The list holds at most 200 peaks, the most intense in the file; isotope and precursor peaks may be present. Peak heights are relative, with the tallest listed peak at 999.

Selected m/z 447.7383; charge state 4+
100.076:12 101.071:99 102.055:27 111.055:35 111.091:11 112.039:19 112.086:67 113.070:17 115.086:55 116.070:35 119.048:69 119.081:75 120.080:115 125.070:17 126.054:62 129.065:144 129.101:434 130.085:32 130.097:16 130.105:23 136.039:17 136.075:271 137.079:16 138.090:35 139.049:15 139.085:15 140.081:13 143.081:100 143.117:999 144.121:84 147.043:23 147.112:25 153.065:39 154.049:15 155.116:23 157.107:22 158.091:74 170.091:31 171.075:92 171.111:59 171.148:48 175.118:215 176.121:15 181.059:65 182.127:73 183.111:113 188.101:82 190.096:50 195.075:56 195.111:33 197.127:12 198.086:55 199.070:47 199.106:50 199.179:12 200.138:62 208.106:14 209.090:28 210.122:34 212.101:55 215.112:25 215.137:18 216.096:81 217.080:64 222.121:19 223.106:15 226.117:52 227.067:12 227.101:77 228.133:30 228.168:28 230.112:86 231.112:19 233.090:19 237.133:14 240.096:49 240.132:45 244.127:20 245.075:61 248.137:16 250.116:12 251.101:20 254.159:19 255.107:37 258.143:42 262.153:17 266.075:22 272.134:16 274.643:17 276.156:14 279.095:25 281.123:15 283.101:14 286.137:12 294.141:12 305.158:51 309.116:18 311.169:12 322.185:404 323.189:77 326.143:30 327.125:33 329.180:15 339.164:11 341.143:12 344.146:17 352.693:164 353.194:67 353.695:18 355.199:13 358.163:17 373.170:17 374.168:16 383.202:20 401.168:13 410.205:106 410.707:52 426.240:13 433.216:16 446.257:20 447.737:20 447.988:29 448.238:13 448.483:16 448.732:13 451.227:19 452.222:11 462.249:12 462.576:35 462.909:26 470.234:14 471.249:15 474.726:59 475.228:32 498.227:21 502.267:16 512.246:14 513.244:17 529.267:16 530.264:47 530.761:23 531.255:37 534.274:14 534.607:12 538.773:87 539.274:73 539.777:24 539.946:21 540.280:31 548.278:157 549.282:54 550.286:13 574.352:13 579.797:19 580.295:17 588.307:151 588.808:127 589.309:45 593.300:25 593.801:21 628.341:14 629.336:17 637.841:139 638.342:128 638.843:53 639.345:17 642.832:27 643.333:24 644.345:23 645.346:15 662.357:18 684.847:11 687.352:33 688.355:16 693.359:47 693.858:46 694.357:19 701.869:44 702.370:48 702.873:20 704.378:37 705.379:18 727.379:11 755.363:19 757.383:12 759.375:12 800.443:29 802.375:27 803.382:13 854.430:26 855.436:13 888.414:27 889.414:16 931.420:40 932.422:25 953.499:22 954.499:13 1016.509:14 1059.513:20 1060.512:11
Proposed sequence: GINTQVVKEDRPEFR [secure, 99%]
Molecular formula: C77H126N24O25 | Monoisotopic mass: 1786.9326 Da | Matched intensity: 61% | Bond coverage: 12 of 14 | Order not fixed by the main ion series: G1-I2, N3-T4
Labelled peaks:
101.07: imm Q
102.06: imm E
112.09: imm R-NH3
120.08: imm F
143.12: a2
144.12: a2 M+1
157.11: y1-H2O
158.09: y1-NH3
171.11: b2
175.12: y1
176.12: y1 M+1
188.10: int. NT-CO
198.09: int. NT-H2O
199.11: int. PE-CO
200.14: int. IN-CO
209.09: int. PE-H2O
212.10: int. TQ-H2O
216.10: int. NT
217.08: int. ED-CO
226.12: y3++
227.10: int. PE
228.13: int. IN
228.17: int. VK
230.11: int. TQ
231.11: int. TQ M+1
240.13: int. KE-H2O
245.08: int. ED
254.16: int. RP
258.14: int. KE
272.13: int. DR
274.64: y4++
305.16: y2-NH3
311.17: int. INT-H2O
322.19: y2
323.19: y2 M+1
329.18: int. INT
352.69: y5++
353.19: y5++ M+1
353.70: y5++ M+2
373.17: int. KED
374.17: int. PEF
383.20: int. RPE
410.21: y6++
410.71: y6++ M+1
433.22: y3-H2O
447.74: parent++++
447.99: parent++++ M+1
448.24: parent++++ M+2
451.23: y3
474.73: y7++
475.23: y7++ M+1
498.23: int. EDRP
529.27: int. KEDR
530.26: y4-H2O
531.26: y4-NH3
538.77: y8++
539.27: y8++ M+1
539.78: y8++ M+2
539.95: y13+++
540.28: y13+++ M+1
548.28: y4
549.28: y4 M+1
550.29: y4 M+2
579.80: y9-NH3++
580.30: y9-NH3++ M+1
588.31: y9++
588.81: y9++ M+1
589.31: y9++ M+2
637.84: y10++
638.34: y10++ M+1
638.84: y10++ M+2
639.35: y10++ M+3
687.35: y5-NH3
688.36: y5-NH3 M+1
693.36: y11-NH3++
693.86: y11-NH3++ M+1
694.36: y11-NH3++ M+2
701.87: y11++
702.37: y11++ M+1
702.87: y11++ M+2
704.38: y5
705.38: y5 M+1
802.38: y6-NH3
803.38: y6-NH3 M+1
931.42: y7-NH3
932.42: y7-NH3 M+1
1059.51: y8-NH3
1060.51: y8-NH3 M+1

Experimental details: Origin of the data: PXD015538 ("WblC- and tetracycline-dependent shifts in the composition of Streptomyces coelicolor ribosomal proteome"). Sample origin: Streptomyces coelicolor A3(2). Sample details: strain: A3(2); material: 70S ribosome fraction; genotype: wblC deletion mutant; treatment: tetracycline; dose: 0.25 µg/ml; time: 2 h. Enzyme used for proteolysis: trypsin. These are HCD spectra acquired on Q Exactive.